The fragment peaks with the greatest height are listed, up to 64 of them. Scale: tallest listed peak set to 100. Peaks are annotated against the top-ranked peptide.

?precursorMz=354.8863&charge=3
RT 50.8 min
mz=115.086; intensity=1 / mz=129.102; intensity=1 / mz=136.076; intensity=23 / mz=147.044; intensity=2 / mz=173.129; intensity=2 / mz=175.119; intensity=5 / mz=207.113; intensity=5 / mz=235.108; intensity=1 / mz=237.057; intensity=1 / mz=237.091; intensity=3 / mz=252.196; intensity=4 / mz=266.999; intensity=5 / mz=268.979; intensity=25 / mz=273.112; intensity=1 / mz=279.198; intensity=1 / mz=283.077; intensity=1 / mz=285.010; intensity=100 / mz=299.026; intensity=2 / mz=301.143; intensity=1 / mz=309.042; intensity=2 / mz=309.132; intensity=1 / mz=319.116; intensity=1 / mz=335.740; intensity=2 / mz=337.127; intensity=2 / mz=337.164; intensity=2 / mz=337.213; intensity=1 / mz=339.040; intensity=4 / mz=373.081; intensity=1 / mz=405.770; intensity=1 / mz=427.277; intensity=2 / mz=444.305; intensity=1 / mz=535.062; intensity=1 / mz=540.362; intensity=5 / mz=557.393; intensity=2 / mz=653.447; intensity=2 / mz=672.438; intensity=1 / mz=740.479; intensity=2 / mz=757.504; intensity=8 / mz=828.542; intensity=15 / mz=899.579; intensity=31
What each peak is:
175.12	y1 +R
444.31	y3 +IR
557.39	y4 +I
279.20	y4^2
335.74	y5^2 +I
757.50	y6 +S
828.54	y7 +A
899.58	y8 +A
235.11	b2 +YA
427.28	y3-NH3
540.36	y4-NH3
653.45	y5-NH3
740.48	y6-NH3
405.77	y7-H2O^2
207.11	a2
136.08	imm(Y)
Interpretation: YAASIIIRR, very high
Modified residues: none | Chemical formula: C48H83N15O12 | Explained intensity: 39% | Bonds covered: 7 of 8 | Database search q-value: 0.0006 | Protein match: Adenosine kinase (ADK, P55263) | Location: 342-350 | Organism: Homo sapiens

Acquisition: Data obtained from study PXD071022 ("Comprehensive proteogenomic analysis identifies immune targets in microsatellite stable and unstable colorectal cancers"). Organism: Homo sapiens. The sample: material: primary tumor tissue (colon); clinical group: colorectal adenocarcinoma; extract: HLA class I peptides (W6/32 immunoprecipitation). Digestion protocol: none (no protease). The experiment used Orbitrap Ascend as its mass spectrometer.